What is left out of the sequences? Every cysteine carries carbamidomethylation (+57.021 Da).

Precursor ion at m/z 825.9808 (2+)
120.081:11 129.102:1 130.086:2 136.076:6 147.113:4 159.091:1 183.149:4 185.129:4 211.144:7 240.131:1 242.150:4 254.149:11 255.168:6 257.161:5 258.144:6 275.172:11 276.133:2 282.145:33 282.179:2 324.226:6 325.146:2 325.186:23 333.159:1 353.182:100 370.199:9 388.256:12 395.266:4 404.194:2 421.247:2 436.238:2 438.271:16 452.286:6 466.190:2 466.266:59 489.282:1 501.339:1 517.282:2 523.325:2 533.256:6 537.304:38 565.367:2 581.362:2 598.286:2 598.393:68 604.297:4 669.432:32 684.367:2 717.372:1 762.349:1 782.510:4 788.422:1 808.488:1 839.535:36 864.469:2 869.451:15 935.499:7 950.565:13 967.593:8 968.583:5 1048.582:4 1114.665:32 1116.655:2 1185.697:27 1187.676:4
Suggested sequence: [-17.0265]-QGIALAFQGIAPLLQK, secure
Modified residues: cyclisation to pyroglutamate on the N-terminus
Molecular formula: C78H127N19O20
Precursor mass error: -2.1 ppm
Bonds covered: 13 of 15
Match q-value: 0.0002
Precursor neutral mass: 1649.947 Da
Fragment ions: 120.08 [immonium F]; 129.10 [y1-H2O+]; 130.09 [y1-NH3+]; 147.11 [y1+]; 183.15 [internal PL-CO]; 185.13 [internal IA]; 211.14 [internal PL]; 242.15 [internal LQ]; 254.15 [a3+]; 257.16 [y2-H2O+]; 258.14 [y2-NH3+]; 275.17 [y2+]; 276.13 [internal FQ]; 282.15 [b3+]; 282.18 [internal IAP]; 324.23 [internal PLL]; 325.19 [a4+]; 333.16 [internal FQG]; 353.18 [b4+]; 388.26 [y3+]; 395.27 [internal IAPL]; 404.19 [internal AFQG]; 438.27 [a5+]; 452.29 [internal PLLQ]; 466.27 [b5+]; 501.34 [y4+]; 537.30 [b6+]; 581.36 [y5-NH3+]; 598.39 [y5+]; 669.43 [y6+]; 684.37 [b7+]; 782.51 [y7+]; 839.54 [y8+]; 869.45 [b9+]; 950.57 [y9-NH3+]; 967.59 [y9+]; 1114.67 [y10+]; 1185.70 [y11+]

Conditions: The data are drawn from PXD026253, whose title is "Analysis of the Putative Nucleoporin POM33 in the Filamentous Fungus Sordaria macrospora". The sample under study is from Sordaria macrospora. Recorded for this sample: material: mycelium; medium: biomalt maize medium (BMM), liquid; time: 3 days growth; extract: anti-TagRFP-T pulldown, in-gel tryptic digest. Protein cleavage by trypsin. Instrument = Q Exactive HF. Note that fragments of known charge are reported as if singly charged.